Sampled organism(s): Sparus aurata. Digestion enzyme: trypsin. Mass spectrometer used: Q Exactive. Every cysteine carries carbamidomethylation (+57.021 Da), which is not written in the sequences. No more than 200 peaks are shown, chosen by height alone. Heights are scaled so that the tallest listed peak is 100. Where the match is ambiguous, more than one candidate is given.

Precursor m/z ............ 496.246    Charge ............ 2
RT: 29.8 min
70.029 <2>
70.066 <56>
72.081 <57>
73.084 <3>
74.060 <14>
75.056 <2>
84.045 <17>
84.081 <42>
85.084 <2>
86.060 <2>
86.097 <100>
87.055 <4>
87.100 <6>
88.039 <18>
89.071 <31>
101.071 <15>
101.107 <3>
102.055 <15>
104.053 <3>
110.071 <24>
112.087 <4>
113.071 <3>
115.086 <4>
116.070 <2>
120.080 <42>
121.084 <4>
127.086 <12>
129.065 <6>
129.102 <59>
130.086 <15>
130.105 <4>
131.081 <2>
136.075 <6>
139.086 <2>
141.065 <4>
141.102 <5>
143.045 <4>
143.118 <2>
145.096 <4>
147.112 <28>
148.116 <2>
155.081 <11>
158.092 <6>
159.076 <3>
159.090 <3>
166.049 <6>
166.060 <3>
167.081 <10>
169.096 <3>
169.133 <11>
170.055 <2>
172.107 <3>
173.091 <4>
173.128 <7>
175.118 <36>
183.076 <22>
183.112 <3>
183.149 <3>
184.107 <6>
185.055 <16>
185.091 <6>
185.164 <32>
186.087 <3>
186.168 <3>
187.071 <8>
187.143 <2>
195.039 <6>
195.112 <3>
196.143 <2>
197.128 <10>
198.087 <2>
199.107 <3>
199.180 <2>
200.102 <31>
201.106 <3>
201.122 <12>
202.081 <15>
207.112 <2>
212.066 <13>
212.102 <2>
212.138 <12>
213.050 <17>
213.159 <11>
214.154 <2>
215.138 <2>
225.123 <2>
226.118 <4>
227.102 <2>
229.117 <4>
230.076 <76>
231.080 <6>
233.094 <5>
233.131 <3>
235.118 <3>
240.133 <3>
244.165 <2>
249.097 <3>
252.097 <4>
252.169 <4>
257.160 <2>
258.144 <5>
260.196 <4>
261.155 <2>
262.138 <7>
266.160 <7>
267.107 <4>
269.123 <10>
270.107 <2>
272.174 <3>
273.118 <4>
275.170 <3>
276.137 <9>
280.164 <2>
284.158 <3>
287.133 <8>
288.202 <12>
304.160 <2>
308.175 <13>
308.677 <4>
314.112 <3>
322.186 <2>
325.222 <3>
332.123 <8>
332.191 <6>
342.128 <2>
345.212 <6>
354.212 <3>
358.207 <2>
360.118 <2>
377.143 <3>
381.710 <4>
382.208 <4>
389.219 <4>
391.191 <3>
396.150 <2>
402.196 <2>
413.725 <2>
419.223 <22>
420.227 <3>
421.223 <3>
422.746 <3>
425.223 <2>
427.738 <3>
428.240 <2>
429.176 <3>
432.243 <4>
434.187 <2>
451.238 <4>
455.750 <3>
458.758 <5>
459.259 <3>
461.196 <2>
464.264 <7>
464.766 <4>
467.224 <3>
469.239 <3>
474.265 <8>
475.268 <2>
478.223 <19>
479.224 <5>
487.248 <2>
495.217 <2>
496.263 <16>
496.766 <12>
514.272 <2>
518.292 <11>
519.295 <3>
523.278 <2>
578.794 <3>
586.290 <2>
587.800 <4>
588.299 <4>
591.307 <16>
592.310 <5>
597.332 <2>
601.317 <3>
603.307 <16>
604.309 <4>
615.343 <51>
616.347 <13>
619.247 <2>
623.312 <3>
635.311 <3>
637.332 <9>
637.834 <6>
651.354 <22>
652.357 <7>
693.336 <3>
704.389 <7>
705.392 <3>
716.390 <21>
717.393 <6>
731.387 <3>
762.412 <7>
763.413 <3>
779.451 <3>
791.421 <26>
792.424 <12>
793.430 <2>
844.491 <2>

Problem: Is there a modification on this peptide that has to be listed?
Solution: None to report.

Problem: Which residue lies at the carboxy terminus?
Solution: K = lysine.

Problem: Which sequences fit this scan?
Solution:
  DNFPVSGQK | 0.99

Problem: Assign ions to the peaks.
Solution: Imm-P at 70.066 | Imm-V at 72.081 | Imm-V+i at 73.084 | Imm-Q-NH3 at 84.045 | Imm-K-NH3 at 84.081 | Imm-K-NH3+i at 85.084 | Imm-N at 87.055 | a(1) at 88.039 | Imm-Q at 101.071 | Imm-K at 101.107 | Imm-F at 120.080 | Imm-F+i at 121.084 | y(1)-H2O at 129.102 | y(1)-NH3 at 130.086 | y(1)-H2O+i at 130.105 | y(1) at 147.112 | y(1)+i at 148.116 | a(2) at 202.081 | b(2)-H2O at 212.066 | b(2)-NH3 at 213.050 | b(2) at 230.076 | b(2)+i at 231.080 | y(2)-H2O at 257.160 | y(2)-NH3 at 258.144 | internal-SGQ at 273.118 | y(2) at 275.170 | internal-PVS at 284.158 | y(6)(2+) at 308.175 | y(6)(2+)+i at 308.677 | y(3) at 332.191 | b(3)-NH3 at 360.118 | b(3) at 377.143 | y(7)(2+) at 381.710 | y(4)-NH3 at 402.196 | y(4) at 419.223 | y(4)+i at 420.227 | internal-PVSGQ at 469.239 | y(5) at 518.292 | y(5)+i at 519.295 | y(6)-H2O at 597.332 | y(6) at 615.343 | y(6)+i at 616.347 | y(7) at 762.412 | y(7)+i at 763.413